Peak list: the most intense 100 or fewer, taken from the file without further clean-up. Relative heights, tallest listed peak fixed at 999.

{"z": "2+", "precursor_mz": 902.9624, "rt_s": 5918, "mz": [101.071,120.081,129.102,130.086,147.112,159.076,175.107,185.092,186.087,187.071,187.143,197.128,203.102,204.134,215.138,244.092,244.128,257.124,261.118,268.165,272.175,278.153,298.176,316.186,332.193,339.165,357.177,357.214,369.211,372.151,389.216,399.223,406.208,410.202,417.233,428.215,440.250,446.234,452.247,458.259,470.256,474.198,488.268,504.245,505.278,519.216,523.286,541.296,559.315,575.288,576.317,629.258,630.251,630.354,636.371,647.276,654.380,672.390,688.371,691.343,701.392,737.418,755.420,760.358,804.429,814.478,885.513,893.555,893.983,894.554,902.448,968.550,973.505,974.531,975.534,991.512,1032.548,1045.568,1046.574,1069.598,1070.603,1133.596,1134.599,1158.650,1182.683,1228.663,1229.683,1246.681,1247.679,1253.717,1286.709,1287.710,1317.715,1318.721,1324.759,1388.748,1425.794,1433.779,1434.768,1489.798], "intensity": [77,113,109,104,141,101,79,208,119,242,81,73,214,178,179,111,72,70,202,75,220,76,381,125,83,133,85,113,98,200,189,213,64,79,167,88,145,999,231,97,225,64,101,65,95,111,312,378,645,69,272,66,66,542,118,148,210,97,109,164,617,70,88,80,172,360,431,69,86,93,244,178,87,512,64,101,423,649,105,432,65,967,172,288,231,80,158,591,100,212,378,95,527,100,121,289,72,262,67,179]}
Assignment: DAGQFGAIAGLLDGLQMK
Reliability: 0.90
Alternative assignments: none
PTMs: none
Calculated monoisotopic mass: 1803.9189 Da
Precursor error: -4.8 ppm
Matched intensity: 28%
Backbone bonds with an ion: 14 of 17
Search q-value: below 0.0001
Neutral mass: 1803.910 Da
Order taken from the database: D1-A2, G10-L11, G14-L15
Fragment assignments:
m/z 147.112: y1
m/z 278.153: y2
m/z 406.208: y3
m/z 576.317: y5
m/z 691.343: y6
m/z 804.429: y7
m/z 974.531: y9
m/z 1045.568: y10
m/z 523.286: y10^2+
m/z 1158.650: y11
m/z 1229.683: y12
m/z 1286.709: y13
m/z 1433.779: y14
m/z 187.071: b2
m/z 244.092: b3
m/z 372.151: b4
m/z 519.216: b5
m/z 647.276: b7
m/z 760.358: b8
m/z 129.102: y1-H2O
m/z 130.086: y1-NH3
m/z 630.251: b7-NH3
m/z 159.076: a2
m/z 257.124: internal AGQ
m/z 389.216: internal FGAI
m/z 399.223: internal GLLD
m/z 101.071: Q immonium
m/z 120.081: F immonium
m/z 975.534: y9 isotope
m/z 1046.574: y10 isotope
m/z 1287.710: y13 isotope
Likely also present: TTLTAALTM(ox)ALAAIGGGAGK, 2+, precursor 903.00. Ions: b2 203.102, y2 204.134, b3 316.186, y4 332.193, b4 417.233, y6 446.234, b5 488.268, y7 559.315, y8 630.354, b7 672.390, y9 701.392, y10 814.478, y11 885.513, b10 991.512, y12 1032.548, y13 1133.596, y14 1246.681, y15 1317.715, y16 1388.748, y17 1489.798

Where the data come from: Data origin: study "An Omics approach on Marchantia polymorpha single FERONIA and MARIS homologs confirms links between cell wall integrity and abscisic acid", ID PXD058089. The sample was taken from Marchantia polymorpha. The sample: run type: fraction series; material: thallus with rhizoids; pooled conditions: Tak-1, Tak-2, Mpfer-1, Mpmri-1; extract: strong cation exchange fractionation; fraction: SCX fraction 8. The digest was prepared with trypsin. Which instrument and fragmentation? Q Exactive Plus and HCD.